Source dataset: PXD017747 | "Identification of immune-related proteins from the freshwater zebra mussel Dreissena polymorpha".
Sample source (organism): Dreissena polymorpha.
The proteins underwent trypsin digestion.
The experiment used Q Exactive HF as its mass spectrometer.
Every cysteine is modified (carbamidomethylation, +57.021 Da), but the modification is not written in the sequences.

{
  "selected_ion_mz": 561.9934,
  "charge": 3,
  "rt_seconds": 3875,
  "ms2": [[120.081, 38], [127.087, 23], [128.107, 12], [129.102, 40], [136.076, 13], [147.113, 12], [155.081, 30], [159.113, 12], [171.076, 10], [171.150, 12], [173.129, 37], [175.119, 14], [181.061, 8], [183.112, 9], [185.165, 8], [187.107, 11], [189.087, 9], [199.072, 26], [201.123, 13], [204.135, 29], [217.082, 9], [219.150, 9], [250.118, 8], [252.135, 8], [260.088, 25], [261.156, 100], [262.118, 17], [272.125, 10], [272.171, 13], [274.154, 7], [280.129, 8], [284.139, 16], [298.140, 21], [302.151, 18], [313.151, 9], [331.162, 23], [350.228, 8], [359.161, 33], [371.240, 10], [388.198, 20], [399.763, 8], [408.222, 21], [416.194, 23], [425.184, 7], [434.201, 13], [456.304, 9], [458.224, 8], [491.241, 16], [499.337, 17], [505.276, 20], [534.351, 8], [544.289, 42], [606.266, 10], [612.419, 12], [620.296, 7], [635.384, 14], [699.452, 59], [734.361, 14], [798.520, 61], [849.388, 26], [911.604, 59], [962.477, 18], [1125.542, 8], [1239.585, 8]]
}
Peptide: ESVVSDGVIVSIKVPR
Reliability: 99%
Protein match: VWFD domain-containing protein (DPMN_083580, A0A9D3YA56)
Residues whose order the peaks leave open: E1-S2, S5-D6, G7-V8
Matched peaks: 175.119 y1, 189.087 a2, 199.072 b2-18, 217.082 b2, 260.088 internal SDG, 272.125 internal DGV, 272.171 y2, 298.140 b3-18, 350.228 y6^2, 371.240 y3, 399.763 y7^2, 456.304 y8^2, 499.337 y4, 534.351 y10^2, 612.419 y5, 635.384 y12^2, 699.452 y6, 798.520 y7, 911.604 y8